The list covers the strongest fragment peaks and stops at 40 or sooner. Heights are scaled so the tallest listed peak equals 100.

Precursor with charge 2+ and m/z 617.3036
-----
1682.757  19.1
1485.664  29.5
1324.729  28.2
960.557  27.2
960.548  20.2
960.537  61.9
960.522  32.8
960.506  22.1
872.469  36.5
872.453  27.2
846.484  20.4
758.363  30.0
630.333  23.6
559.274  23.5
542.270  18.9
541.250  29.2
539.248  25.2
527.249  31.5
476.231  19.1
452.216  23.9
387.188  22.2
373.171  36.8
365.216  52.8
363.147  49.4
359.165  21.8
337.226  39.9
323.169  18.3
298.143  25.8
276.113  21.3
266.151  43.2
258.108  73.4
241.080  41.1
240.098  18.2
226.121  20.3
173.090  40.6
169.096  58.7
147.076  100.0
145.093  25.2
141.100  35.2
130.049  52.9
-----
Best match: TAVDTAAQISEQ
P(correct): 0.99
Mods: none
Theoretical neutral mass: 1232.5885 Da
Cleavages seen: 7 of 11
From protein: HLA class I histocompatibility antigen, alpha chain E (HLA-E, P13747)
Taxon: Homo sapiens
Order taken from the database: T1-A2, V3-D4, T5-A6, A7-Q8
Peak annotations:
147.076: y1
258.108: y2-18
130.049: y1-17
363.147: y3
173.090: b2
758.363: b8
541.250: b6-18
559.274: b6
387.188: b4
276.113: y2
476.231: y4

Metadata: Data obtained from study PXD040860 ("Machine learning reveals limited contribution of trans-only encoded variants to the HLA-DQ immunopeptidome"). The sample is from Homo sapiens. HLA-DQ affinity purification with SPVL3 antibody from cell pellets, acid elution, offline C18 RP-HPLC fractionation at pH 2 (2-min fractions), with iRT peptides added; nanoLC C18 gradient, TripleTOF 5600, positive mode IDA with CID. Keep in mind that nobody digested this sample with a protease before measuring it. The instrument in this experiment was TripleTOF 5600.